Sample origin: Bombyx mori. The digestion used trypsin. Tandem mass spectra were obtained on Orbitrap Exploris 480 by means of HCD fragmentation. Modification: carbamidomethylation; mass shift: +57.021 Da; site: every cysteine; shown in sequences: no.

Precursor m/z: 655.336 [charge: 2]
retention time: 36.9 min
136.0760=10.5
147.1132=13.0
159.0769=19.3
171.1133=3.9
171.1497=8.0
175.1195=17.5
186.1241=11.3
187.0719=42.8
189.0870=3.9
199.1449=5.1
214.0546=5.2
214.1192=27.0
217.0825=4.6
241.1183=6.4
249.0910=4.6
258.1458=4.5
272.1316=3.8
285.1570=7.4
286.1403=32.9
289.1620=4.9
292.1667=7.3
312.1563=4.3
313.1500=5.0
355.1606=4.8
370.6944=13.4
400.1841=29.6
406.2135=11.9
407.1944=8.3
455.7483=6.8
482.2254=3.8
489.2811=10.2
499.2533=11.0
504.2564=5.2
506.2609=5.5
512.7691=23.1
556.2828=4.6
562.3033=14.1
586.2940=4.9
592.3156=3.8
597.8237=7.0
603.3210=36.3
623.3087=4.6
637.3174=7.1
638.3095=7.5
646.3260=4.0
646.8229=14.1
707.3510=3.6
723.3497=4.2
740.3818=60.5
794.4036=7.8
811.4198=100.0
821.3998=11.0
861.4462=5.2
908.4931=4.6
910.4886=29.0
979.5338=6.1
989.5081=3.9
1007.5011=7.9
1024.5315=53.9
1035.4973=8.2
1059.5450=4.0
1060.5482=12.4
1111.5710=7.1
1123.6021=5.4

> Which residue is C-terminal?
Arginine (R)

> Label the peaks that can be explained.
y1 +R (175.1195), y2 +N (289.1620), y4 +SI (489.2811), y5 +N (603.3210), y6 +H (740.3818), y6²⁺ (370.6944), y7 +A (811.4198), y7²⁺ (406.2135), y8 +V (910.4886), y8²⁺ (455.7483), y9 +N (1024.5315), y9²⁺ (512.7691), y10 +V (1123.6021), y10²⁺ (562.3033), y11²⁺ +A (597.8237), b2 +DA (187.0719), b3 +V (286.1403), b4 +N (400.1841), b5 +V (499.2533), b7 +AH (707.3510), b8 +N (821.3998), y5-NH3 (586.2940), y6-NH3 (723.3497), y9-NH3 (1007.5011), y9-NH3²⁺ (504.2564), b5-NH3 (482.2254), a2 (159.0769), a3 (258.1458), prec-H2O²⁺ (646.3260), prec-NH3²⁺ (646.8229), internal AV (171.1133), internal VN-CO (186.1241), internal VN (214.1192), internal AVN (285.1570)

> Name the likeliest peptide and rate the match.
DAVNVAHNSINR
How sure: high